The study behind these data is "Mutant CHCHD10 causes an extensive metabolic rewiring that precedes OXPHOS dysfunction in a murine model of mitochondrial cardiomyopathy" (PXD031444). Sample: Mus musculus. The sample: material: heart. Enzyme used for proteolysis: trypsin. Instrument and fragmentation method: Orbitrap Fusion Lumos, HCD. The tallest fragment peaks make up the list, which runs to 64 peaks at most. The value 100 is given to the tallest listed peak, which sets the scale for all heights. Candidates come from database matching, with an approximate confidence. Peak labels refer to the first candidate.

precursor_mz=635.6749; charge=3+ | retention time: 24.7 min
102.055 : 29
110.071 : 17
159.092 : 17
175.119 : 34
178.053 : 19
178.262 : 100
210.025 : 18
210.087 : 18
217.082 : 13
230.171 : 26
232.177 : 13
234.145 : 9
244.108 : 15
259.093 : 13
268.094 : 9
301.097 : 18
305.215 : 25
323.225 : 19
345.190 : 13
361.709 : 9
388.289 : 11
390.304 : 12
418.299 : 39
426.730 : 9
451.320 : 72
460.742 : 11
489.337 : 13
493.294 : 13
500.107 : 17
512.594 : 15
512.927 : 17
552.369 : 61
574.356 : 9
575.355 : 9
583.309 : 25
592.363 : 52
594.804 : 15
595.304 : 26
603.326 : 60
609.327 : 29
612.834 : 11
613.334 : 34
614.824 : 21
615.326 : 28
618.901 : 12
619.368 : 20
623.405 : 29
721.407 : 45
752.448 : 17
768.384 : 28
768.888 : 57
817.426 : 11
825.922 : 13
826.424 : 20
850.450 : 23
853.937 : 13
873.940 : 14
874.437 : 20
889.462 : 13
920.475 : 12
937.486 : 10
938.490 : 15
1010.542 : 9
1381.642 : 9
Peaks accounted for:
451.320	y1
552.369	y2
592.363	b3
721.407	b4
623.405	y3
102.055	immonium E
305.215	tag ion
850.450	b5
752.448	y4
493.294	b2
937.486	b6
574.356	b3-H2O
Shortlist:
1. [TMTpro]-STVEESSEEATK[TMTpro]: 90%
Mass error: +8.2 ppm
Intensity explained: 27%
Backbone bonds with an ion: 9 of 11
Stretches of unproven order: S1-T2, S7-E8